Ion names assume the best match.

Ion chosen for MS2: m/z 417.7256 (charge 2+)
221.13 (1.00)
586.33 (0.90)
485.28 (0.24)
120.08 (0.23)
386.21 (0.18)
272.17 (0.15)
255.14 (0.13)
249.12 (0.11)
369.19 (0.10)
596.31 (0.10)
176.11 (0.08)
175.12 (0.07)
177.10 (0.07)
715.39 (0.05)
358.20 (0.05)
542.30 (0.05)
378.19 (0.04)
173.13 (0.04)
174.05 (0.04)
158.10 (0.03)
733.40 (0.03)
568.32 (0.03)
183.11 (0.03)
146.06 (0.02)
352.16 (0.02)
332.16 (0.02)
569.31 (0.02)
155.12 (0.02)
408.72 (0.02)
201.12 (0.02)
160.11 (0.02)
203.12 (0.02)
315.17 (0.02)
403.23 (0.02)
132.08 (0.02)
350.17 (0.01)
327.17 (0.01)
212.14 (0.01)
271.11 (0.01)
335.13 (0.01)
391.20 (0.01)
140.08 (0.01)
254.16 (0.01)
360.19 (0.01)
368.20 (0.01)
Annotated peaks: 221.13 [a2]; 586.33 [y5]; 485.28 [y4]; 120.08 [imm. F]; 386.21 [y3]; 272.17 [y2]; 255.14 [y2-NH3]; 249.12 [b2]; 369.19 [y3-NH3]; 175.12 [y1]; 715.39 [y6-H2O]; 358.20 [y6-H2O^2]; 173.13 [internal-TV-CO]; 733.40 [y6]; 568.32 [y5-H2O]; 183.11 [internal-TV-H2O]; 332.16 [b3-H2O]; 408.72 [prec-H2O^2]; 201.12 [internal-TV]; 315.17 [internal-TVN]; 350.17 [b3]; 254.16 [y2-H2O]; 368.20 [y3-H2O]
Sequence: TFTVNPR (secure, 99%)
PTMs: none; Calculated mass: 833.4396 Da; Precursor error: -3.5 ppm; Explained intensity: 84%; Precursor neutral mass: 833.437 Da; Order not fixed by the main ion series: none

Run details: The biological material was derived from Homo sapiens. Fragmentation type: HCD.